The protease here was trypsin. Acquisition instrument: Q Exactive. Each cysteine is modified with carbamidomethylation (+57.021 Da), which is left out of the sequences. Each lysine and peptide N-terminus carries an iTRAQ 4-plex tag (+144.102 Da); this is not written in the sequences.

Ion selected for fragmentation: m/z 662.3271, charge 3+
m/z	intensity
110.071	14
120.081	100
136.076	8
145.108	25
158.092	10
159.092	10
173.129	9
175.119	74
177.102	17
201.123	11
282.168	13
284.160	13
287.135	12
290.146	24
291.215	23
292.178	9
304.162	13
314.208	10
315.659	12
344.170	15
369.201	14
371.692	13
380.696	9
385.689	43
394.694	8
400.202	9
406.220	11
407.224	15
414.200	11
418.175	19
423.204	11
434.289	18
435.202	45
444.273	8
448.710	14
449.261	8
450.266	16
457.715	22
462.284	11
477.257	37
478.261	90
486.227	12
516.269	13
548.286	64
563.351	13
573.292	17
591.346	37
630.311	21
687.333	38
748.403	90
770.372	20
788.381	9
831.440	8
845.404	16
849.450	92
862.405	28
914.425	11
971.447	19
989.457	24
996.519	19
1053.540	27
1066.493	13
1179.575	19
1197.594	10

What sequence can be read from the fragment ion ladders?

For the precursor at m/z 662.3271 in charge state 3+, the neutral mass is 1983.959 Da.

Take water plus a proton (19.018) as the start and read the y series from the C-terminus:
y1 175.119: +156.101 = R
y2 304.162: +129.043 = E
y3 435.202: +131.040 = M
y4 548.286: +113.084 = L/I
y6 748.403: +200.117 = a gap that may be L/I + S, or T + V (this step gives no order)
y7 849.450: +101.047 = T
y8 996.519: +147.069 = F
y9 1053.540: +57.021 = G
y11 1197.594: +144.054 = a gap that may be G + S (this step gives no order)
Last y ion to whole peptide (MH+): 787.37 = an unresolved gap

b series, N-terminal end first, starting from the mass of a proton (1.007):
b1 282.168: +281.161 = H with the terminal +144.10
b2 369.201: +87.033 = S
b3 516.269: +147.068 = F
b4 573.292: +57.023 = G
b5 630.311: +57.019 = G
b6 687.333: +57.022 = G
b7 788.381: +101.048 = T
b8 845.404: +57.023 = G
b10 989.457: +144.053 = a gap that may be G + S (this step gives no order)

Between the cleavages of b 845.404 and y 1053.540, by the precursor mass: 87.03 = S

That gives HSFGGGTGSGFT[200.117]LMER; these steps do not settle the rest. Leu and Ile weigh the same, so both are written L.

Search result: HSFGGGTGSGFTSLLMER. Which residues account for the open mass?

SL accounts for the 200.117 gap (calc. 200.116).
The whole peptide comes to 1983.959 Da, against 1983.959 measured.

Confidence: 99%
Ions assigned: 120.08 [immonium F], 849.45 [y7], 748.40 [y6], 175.12 [y1], 548.29 [y4], 435.20 [y3], 385.69 [b7-H2O++], 687.33 [b6], 1053.54 [y9], 145.11 [intact tag], 989.46 [b10], 457.72 [b9-H2O++], 630.31 [b5], 770.37 [b7-H2O], 1179.58 [y11-H2O], 996.52 [y8], 971.45 [b10-H2O], 418.18 [y3-NH3], 573.29 [b4], 845.40 [b8], 344.17 [b6++], 369.20 [b2], 110.07 [immonium H], 516.27 [b3], 304.16 [y2], 282.17 [b1], 486.23 [b10-H2O++], 315.66 [b5++], 287.14 [y2-NH3], 414.20 [b8-H2O++], 201.12 [SL internal], 914.43 [b9-H2O], 423.20 [b8++], 158.09 [y1-NH3], 314.21 [SLL internal], 1197.59 [y11], 788.38 [b7], 173.13 [SL-CO internal], 394.69 [b7++], 831.44 [y7-H2O]